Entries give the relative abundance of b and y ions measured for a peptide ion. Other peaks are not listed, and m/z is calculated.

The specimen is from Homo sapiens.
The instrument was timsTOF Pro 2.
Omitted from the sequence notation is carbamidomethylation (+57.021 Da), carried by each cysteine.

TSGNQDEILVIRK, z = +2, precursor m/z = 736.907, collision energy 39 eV
peak 303.214 5712 y2
peak 360.151 5195 b4
peak 416.298 4741 y3
peak 488.210 3830 b5
peak 515.366 9999 y4
peak 603.237 5258 b6
peak 628.450 8378 y5
peak 732.279 7856 b7
peak 741.535 1688 y6
peak 845.364 4025 b8
peak 870.577 7270 y7
peak 958.448 3960 b9
peak 985.604 4416 y8
peak 1057.516 4609 b10
peak 1113.663 3506 y9
peak 1170.600 2922 b11
peak 1227.706 2661 y10
peak 1284.727 2402 y11
peak 1326.701 3051 b12
peak 1371.759 2531 y12

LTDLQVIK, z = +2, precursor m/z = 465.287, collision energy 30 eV
peak 260.197 2500 y2
peak 330.166 7865 b3
peak 359.265 6323 y3
peak 487.324 5883 y4
peak 571.309 3457 b5
peak 600.408 2132 y5
peak 670.377 4853 b6
peak 715.435 9999 y6
peak 816.483 9486 y7

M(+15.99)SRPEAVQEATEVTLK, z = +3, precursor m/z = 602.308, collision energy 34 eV
peak 394.192 5644 b7^2+
peak 522.743 6284 b9^2+
peak 589.356 4929 y5
peak 617.271 9999 b5
peak 673.306 2929 b12^2+
peak 688.308 9140 b6
peak 690.403 5859 y6
peak 761.440 6855 y7
peak 787.377 5000 b7
peak 890.483 5497 y8
peak 915.435 785 b8
peak 1018.542 8857 y9

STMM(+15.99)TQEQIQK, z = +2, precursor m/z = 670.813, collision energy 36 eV
peak 275.171 4211 y2
peak 388.255 5175 y3
peak 467.163 5087 b4
peak 516.314 9999 y4
peak 568.211 4123 b5
peak 645.357 5527 y5
peak 696.269 4912 b6
peak 773.415 1842 y6
peak 874.463 9647 y7
peak 1021.498 5615 y8
peak 1152.539 5000 y9
peak 1194.513 6230 b10

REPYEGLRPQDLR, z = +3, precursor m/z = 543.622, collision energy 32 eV
peak 288.203 6664 y2
peak 383.204 6396 b3
peak 501.262 5854 b8^2+
peak 531.289 1892 y4
peak 542.299 4956 y9^2+
peak 623.831 9369 y10^2+
peak 628.341 5317 y5
peak 671.331 9008 b11^2+
peak 672.357 8920 y11^2+
peak 675.310 4323 b5
peak 727.873 8285 b12^2+
peak 732.331 7836 b6
peak 736.878 9999 y12^2+
peak 845.415 1621 b7

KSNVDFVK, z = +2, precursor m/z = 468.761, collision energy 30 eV
peak 246.181 542 y2
peak 393.250 2624 y3
peak 429.246 2917 b4
peak 508.277 2208 y4
peak 544.273 4751 b5
peak 607.345 2500 y5
peak 691.341 9999 b6
peak 721.388 2876 y6
peak 790.409 4209 b7
peak 808.420 5873 y7

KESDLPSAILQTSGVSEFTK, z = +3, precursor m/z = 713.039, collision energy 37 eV
peak 611.304 9340 y5
peak 807.423 5659 b16^2+
peak 828.410 5283 b8
peak 854.425 2641 y8
peak 941.494 9999 b9
peak 955.473 3584 y9
peak 1054.578 6791 b10
peak 1083.532 4057 y10

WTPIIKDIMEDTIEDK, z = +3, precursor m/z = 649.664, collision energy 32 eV
peak 288.134 5414 b2
peak 391.182 4167 y3
peak 605.314 6332 y5
peak 725.361 6664 y12^2+
peak 830.429 7001 y14^2+
peak 849.384 6664 y7
peak 854.477 9999 b7
peak 880.953 4751 y15^2+
peak 980.424 8998 y8
peak 1093.508 5917 y9
peak 1208.535 5248 y10
peak 1336.630 3999 y11
peak 1449.714 6747 y12

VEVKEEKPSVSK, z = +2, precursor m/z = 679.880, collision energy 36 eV
peak 229.118 5371 b2
peak 234.145 7128 y2
peak 328.187 1019 b3
peak 420.245 1759 y4
peak 456.282 4721 b4
peak 517.298 4443 y5
peak 585.324 6113 b5
peak 645.393 8886 y6
peak 714.367 9257 b6
peak 774.436 5463 y7
peak 842.462 7221 b7
peak 903.478 9999 y8
peak 939.515 833 b8
peak 1026.547 5278 b9
peak 1031.573 5092 y9
peak 1125.615 5463 b10
peak 1130.642 6664 y10
peak 1212.647 8520 b11